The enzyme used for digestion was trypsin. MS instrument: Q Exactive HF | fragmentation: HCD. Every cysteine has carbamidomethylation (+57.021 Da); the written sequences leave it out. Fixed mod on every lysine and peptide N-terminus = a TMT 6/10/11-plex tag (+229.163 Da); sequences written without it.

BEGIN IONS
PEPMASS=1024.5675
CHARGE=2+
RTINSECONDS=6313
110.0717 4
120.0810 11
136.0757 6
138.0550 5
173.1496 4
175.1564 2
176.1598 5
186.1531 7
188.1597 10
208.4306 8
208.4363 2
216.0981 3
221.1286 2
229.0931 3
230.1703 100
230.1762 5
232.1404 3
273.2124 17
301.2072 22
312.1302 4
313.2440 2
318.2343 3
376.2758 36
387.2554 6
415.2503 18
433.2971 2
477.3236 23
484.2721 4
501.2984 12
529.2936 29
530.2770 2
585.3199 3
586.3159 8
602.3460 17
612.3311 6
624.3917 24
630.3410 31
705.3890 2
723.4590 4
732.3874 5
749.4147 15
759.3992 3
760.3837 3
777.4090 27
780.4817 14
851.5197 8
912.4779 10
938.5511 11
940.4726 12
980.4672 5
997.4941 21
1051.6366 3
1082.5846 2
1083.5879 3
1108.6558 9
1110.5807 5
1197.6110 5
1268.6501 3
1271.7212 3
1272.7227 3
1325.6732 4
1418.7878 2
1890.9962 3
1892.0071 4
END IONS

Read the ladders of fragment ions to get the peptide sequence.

For precursor m/z 1024.5675 and charge 2+: neutral mass 2047.120 Da.

y series, reading in from the C-terminus, initial value water plus a proton (19.018):
y1 376.2758: +357.2580 = K(+229.16)
y2 477.3236: +101.0478 = T
y3 624.3917: +147.0681 = F
y4 723.4590: +99.0673 = V
y5 780.4817: +57.0227 = G
y6 851.5197: +71.0380 = A
y7 938.5511: +87.0314 = S
y8 1051.6366: +113.0855 = L/I
y9 1108.6558: +57.0192 = G
y10 1271.7212: +163.0654 = Y
y11 1418.7878: +147.0666 = F
Step from the final y ion to the whole peptide (MH+): 629.34 = a gap (residues unknown)

Series: b; read from: N-terminus; start: a proton (1.007):
b1 301.2072: +300.1999 = A with the terminal +229.16
b2 415.2503: +114.0431 = N
b3 529.2936: +114.0433 = N
b4 630.3410: +101.0474 = T
b5 777.4090: +147.0680 = F
b6 940.4726: +163.0636 = Y
b7 997.4941: +57.0215 = G
b8 1110.5807: +113.0866 = L/I
b9 1197.6110: +87.0303 = S
b10 1268.6501: +71.0391 = A
b11 1325.6732: +57.0231 = G

This spectrum was matched to ANNTFYGLSAGVFTK, which has a computed mass of 2047.114 Da. Telling L from I takes more than these masses.

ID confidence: 99%
Labelled peaks: {"whole tag": 230.1703, "y1": 376.2758, "b4": 630.3410, "b3": 529.2936, "b5": 777.4090, "y3": 624.3917, "y2": 477.3236, "b1": 301.2072, "b7": 997.4941, "b2": 415.2503, "a1": 273.2124, "a4": 602.3460, "a5": 749.4147, "y5": 780.4817, "a3": 501.2984, "b6": 940.4726, "imm(F)": 120.0810, "y7": 938.5511, "a6": 912.4779, "y9": 1108.6558, "y6": 851.5197, "b4-H2O": 612.3311, "imm(Y)": 136.0757, "a2": 387.2554, "b8": 1110.5807, "b9": 1197.6110, "b7-NH3": 980.4672, "y4": 723.4590, "b11": 1325.6732, "y10 M+1": 1272.7227, "y10": 1271.7212, "y8": 1051.6366, "b5-H2O": 759.3992, "a8 M+1": 1083.5879, "b10": 1268.6501, "b5-NH3": 760.3837, "internal NN": 229.0931, "internal NT": 216.0981, "a8": 1082.5846, "y11": 1418.7878}